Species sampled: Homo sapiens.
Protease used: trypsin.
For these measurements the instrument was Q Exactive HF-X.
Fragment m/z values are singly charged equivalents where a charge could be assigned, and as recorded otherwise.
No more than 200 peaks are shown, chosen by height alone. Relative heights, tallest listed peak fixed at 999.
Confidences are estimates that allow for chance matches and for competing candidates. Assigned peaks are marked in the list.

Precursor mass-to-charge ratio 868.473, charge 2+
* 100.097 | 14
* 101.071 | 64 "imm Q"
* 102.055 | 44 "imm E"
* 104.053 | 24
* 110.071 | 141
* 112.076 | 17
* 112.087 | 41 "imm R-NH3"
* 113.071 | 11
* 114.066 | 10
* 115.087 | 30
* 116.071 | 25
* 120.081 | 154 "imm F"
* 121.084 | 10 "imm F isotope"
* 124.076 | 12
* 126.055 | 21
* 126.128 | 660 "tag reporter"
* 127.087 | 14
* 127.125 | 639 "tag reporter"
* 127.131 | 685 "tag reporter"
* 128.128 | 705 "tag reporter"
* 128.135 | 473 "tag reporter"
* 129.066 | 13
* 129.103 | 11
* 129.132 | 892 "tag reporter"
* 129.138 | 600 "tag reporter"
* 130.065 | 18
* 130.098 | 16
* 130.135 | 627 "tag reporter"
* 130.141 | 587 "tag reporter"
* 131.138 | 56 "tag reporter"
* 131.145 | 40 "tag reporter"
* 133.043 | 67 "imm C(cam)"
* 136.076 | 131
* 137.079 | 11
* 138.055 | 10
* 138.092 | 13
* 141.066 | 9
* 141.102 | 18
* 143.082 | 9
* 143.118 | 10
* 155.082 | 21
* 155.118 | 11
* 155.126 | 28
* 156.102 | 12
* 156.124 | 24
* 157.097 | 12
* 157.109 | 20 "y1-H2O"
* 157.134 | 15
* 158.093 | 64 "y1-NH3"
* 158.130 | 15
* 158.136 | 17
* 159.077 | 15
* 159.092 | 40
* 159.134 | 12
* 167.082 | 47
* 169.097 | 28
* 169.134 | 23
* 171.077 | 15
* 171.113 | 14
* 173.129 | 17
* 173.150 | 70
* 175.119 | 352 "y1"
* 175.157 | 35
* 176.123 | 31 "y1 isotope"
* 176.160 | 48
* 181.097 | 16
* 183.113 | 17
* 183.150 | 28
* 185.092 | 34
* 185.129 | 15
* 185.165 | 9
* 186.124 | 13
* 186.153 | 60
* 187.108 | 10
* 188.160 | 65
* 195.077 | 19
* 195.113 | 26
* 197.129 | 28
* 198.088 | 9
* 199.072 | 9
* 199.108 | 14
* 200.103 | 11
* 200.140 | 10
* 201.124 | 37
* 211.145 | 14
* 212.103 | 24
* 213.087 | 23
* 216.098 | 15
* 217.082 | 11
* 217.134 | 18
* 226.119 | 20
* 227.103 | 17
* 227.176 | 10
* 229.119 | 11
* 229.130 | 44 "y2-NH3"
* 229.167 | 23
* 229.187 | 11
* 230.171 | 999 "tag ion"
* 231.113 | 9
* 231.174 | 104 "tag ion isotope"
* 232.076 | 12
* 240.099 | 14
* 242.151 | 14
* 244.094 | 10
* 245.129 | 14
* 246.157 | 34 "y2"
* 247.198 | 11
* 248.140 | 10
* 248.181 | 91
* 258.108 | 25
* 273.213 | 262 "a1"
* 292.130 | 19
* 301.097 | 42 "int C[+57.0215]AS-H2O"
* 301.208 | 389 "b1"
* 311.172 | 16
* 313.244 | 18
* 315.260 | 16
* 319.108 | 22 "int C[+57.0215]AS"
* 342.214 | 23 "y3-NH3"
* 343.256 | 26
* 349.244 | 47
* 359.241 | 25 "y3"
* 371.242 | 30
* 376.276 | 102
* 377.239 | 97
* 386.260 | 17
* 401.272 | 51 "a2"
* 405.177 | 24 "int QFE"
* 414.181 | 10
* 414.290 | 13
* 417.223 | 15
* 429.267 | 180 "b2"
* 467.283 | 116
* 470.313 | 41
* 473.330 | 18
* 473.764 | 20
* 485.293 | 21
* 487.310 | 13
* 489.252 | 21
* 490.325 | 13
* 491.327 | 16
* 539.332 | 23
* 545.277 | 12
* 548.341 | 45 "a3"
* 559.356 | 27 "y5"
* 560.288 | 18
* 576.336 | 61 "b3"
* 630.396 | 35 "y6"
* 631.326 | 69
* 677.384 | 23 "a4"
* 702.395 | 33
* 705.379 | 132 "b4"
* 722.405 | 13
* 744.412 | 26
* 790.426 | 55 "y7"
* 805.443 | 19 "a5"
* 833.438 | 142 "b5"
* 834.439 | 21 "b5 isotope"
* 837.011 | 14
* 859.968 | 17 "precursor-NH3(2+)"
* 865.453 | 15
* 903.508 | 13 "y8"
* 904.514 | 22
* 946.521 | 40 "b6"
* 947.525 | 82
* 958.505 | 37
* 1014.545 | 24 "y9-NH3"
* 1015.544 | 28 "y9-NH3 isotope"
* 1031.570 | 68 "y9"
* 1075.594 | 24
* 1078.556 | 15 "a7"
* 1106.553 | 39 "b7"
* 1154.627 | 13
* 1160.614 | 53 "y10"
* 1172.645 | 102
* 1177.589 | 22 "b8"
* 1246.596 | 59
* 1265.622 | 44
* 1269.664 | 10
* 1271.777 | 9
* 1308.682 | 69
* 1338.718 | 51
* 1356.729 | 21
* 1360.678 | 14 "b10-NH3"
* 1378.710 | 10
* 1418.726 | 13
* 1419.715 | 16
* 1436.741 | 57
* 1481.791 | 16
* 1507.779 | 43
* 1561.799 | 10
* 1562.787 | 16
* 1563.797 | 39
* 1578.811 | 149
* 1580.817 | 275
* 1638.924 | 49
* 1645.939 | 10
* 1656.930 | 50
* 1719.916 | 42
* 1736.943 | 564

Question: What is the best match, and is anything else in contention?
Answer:
1. [+229.1629]-AQFEQLC[+57.0215]ASLLAR, 99%

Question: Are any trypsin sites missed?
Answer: No, none.

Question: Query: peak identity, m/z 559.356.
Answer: You are looking at y5 at m/z 559.356, which corresponds to the last 5 residues (SLLAR), charge 1+.